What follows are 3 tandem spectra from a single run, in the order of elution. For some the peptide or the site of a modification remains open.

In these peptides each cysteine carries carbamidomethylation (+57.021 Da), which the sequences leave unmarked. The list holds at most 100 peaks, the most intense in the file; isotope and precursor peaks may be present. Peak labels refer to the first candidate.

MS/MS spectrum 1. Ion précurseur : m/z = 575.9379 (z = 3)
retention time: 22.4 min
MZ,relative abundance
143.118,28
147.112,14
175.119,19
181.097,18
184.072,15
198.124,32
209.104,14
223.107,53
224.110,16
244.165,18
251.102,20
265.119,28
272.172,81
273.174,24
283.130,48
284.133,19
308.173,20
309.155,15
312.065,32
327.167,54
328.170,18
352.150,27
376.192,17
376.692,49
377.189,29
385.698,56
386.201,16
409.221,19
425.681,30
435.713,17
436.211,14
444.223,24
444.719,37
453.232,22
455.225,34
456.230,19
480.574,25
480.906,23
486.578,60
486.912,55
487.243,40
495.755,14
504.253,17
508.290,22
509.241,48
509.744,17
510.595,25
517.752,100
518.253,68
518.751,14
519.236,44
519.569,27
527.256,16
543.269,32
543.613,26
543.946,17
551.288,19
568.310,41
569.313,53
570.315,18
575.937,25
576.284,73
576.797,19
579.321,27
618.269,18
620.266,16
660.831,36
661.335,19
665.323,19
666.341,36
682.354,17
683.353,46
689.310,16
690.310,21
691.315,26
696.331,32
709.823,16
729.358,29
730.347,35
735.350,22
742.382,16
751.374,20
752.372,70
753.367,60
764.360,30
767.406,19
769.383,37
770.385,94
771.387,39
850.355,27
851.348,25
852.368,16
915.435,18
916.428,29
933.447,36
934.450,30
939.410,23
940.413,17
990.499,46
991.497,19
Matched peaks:
143.118  a(2)
175.119  y(1)
308.173  b(3)
377.189  b(4)-H2O
409.221  y(3)
495.755  y(10)-H3PO4++
508.290  y(4)
519.236  y(14)+++
519.569  y(14)+++ isotope
575.937  prec+++
579.321  y(5)
660.831  y(13)-H3PO4++
661.335  y(13)-H3PO4++ isotope
709.823  y(13)++
729.358  y(14)-H3PO4++
767.406  y(7)
990.499  y(10)-H3PO4
991.497  y(10)-H3PO4 isotope
Proposed peptide: VAHSDKPGS(+79.97)TSAVSFR (leaning); or VAHSDKPGSTS(+79.97)AVSFR (doubtful)
Localization is not certain.
Taxon: Mus musculus

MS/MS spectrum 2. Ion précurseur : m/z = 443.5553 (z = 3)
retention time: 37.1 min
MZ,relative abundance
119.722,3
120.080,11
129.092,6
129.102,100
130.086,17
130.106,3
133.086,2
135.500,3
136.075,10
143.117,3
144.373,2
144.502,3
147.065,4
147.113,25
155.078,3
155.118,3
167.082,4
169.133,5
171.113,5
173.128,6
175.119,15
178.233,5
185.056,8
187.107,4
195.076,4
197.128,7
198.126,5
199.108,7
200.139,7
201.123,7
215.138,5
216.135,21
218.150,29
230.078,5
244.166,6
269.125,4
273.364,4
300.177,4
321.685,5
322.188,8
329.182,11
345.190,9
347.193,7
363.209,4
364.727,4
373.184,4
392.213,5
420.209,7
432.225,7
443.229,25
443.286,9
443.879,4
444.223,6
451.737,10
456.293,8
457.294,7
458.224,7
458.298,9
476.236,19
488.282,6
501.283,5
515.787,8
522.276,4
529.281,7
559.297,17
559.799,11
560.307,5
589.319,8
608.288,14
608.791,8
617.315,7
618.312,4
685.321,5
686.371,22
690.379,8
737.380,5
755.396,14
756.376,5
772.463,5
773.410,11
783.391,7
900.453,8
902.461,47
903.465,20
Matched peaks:
120.080  F immonium
129.102  y(1)-H2O
130.086  y(1)-NH3
130.106  y(1)-H2O isotope
147.113  y(1)
173.128  a(2)
198.126  int SK-H2O
200.139  y(2)-H2O
201.123  b(2)
216.135  int SK
218.150  y(2)
321.685  b(6)-H3PO4++
329.182  y(3)-H2O
347.193  y(3)
451.737  y(8)-H3PO4++
458.224  y(4)-H2O
476.236  y(4)
515.787  y(9)-H3PO4++
559.297  y(10)-H3PO4++
559.799  y(10)-H3PO4++ isotope
589.319  y(5)
608.288  y(10)++
608.791  y(10)++ isotope
686.371  y(6)
755.396  y(7)-H3PO4
902.461  y(8)-H3PO4
903.465  y(8)-H3PO4 isotope
Proposed peptide: ISKFS(+79.97)PIEEAK (confident)
Taxon: Mus musculus
Order not fixed by the main ion series: K3-S5

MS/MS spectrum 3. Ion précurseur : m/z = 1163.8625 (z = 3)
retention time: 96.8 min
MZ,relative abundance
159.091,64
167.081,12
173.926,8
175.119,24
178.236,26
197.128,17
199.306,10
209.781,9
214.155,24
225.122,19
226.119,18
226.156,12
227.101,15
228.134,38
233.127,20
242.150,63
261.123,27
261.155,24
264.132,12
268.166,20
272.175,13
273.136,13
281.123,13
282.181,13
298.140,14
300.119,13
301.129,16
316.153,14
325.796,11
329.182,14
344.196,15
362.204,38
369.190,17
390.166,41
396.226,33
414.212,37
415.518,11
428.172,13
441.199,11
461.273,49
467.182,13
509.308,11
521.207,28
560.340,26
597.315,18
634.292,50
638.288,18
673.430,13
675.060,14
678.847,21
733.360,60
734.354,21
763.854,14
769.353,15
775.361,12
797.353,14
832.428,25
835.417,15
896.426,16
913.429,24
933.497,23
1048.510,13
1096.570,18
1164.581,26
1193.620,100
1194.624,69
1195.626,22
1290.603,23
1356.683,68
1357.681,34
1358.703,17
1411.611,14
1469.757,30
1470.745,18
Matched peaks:
214.155  a(2)
225.122  b(2)-NH3
242.150  b(2)
261.155  y(2)
268.166  int PGL
329.182  b(3)
344.196  y(3)-H2O
362.204  y(3)
390.166  int PYE
396.226  int PGLQ
461.273  y(4)
509.308  int PGLQI
521.207  int PYEM
560.340  y(5)
597.315  y(10)++
634.292  int PYEML
673.430  y(6)
678.847  y(11)++
733.360  int PYEMLV
775.361  b(7)-H3PO4
933.497  y(8)
1096.570  y(9)
1193.620  y(10)
1194.624  y(10) isotope
1195.626  y(10) 2nd isotope
1356.683  y(11)
1357.681  y(11) isotope
1469.757  y(12)
Proposed peptide: LQSTEFS(+79.97)PSGSEAGS(+79.97)PGLQIYPYEMLVVTNK (tentative); or LQSTEFS(+79.97)PS(+79.97)GSEAGSPGLQIYPYEMLVVTNK (doubtful); or LQSTEFS(+79.97)PSGS(+79.97)EAGSPGLQIYPYEMLVVTNK (doubtful); or LQST(+79.97)EFSPSGSEAGS(+79.97)PGLQIYPYEMLVVTNK (doubtful)
Localization is not certain.

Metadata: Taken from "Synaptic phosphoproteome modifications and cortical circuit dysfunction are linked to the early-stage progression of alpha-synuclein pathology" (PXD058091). organism=Mus musculus. The proteins had been digested by trypsin. Note that the data were acquired on Orbitrap Fusion Lumos with HCD fragmentation.